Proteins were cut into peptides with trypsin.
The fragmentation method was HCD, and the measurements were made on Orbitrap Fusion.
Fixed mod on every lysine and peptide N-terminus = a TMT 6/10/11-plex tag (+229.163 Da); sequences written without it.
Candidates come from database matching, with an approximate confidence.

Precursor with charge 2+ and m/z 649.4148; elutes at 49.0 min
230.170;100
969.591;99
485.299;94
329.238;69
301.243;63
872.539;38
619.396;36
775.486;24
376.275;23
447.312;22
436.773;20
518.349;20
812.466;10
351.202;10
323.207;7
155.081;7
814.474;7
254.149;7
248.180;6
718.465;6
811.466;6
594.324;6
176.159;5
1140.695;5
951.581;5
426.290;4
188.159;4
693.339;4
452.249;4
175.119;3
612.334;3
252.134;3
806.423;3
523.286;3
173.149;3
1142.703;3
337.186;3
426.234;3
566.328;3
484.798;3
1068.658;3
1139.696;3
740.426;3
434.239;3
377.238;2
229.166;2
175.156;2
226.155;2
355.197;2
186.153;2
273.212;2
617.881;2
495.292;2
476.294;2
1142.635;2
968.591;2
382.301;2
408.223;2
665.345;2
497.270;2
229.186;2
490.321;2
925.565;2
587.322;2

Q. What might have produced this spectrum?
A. VPPGVTAAK (confidence 99%)

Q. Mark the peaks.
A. intact tag = 230.170 | y8 = 969.591 | y8^2 = 485.299 | b1 = 329.238 | a1 = 301.243 | y7 = 872.539 | y4 = 619.396 | y6 = 775.486 | y1 = 376.275 | y2 = 447.312 | y7^2 = 436.773 | y3 = 518.349 | internal PPGV = 351.202 | internal PG = 155.081 | internal PGV = 254.149 | y5 = 718.465 | y8-18 = 951.581 | b2 = 426.290 | internal PPGVT = 452.249 | internal PPG = 252.134 | internal PPGVTA = 523.286 | internal PGVTA = 426.234 | internal PGVT = 355.197 | y8-18^2 = 476.294 | internal PGVTAA = 497.270

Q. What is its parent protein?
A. Spondin-1 (Dmel\CG17739, Q7K3Y9), residues 26 to 34.